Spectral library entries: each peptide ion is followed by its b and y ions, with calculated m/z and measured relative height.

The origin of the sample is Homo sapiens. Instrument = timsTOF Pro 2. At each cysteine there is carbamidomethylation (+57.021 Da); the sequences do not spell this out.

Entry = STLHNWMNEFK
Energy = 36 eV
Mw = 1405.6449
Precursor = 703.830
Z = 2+
mz=439.230 int=354 b4; mz=537.267 int=474 y4
mz=553.273 int=655 b5; mz=668.307 int=1000 y5
mz=739.352 int=811 b6; mz=854.387 int=1000 y6
mz=870.393 int=345 b7; mz=968.429 int=78 y7
mz=1105.488 int=224 y8; mz=1113.478 int=216 b9
mz=1218.572 int=302 y9; mz=1260.547 int=431 b10
END

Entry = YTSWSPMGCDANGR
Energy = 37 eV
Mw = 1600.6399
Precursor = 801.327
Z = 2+
mz=265.118 int=333 b2; mz=352.150 int=358 b3
mz=417.220 int=172 y4; mz=532.247 int=118 y5
mz=538.230 int=284 b4; mz=625.262 int=348 b5
mz=692.278 int=265 y6; mz=722.314 int=132 b6
mz=749.299 int=245 y7; mz=853.355 int=230 b7
mz=880.340 int=299 y8; mz=977.393 int=1000 y9
mz=1064.425 int=270 y10; mz=1070.407 int=255 b9
mz=1337.536 int=235 y12
END

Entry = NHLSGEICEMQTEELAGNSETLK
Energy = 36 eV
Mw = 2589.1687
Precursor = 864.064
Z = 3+
mz=252.109 int=350 b2; mz=365.193 int=381 b3
mz=452.225 int=500 b4; mz=456.206 int=1000 b8++
mz=466.756 int=525 y9++; mz=490.287 int=406 y4
mz=520.727 int=306 b9++; mz=577.319 int=381 y5
mz=638.289 int=494 b6; mz=650.276 int=444 b11++
mz=691.362 int=519 y6; mz=700.800 int=356 b12++
mz=710.352 int=425 y13++; mz=748.384 int=669 y7
mz=751.373 int=363 b7; mz=765.322 int=913 b13++
mz=819.421 int=519 y8; mz=829.843 int=525 b14++
mz=886.385 int=531 b15++; mz=911.404 int=56 b8
mz=920.409 int=244 y16++; mz=921.904 int=394 b16++
mz=932.505 int=419 y9; mz=1040.447 int=394 b9
mz=1041.472 int=400 y18++; mz=1050.952 int=550 b19++
mz=1061.547 int=337 y10; mz=1171.487 int=319 b10
mz=1190.590 int=306 y11; mz=1222.539 int=306 b22++
mz=1291.638 int=56 y12; mz=1299.546 int=262 b11
END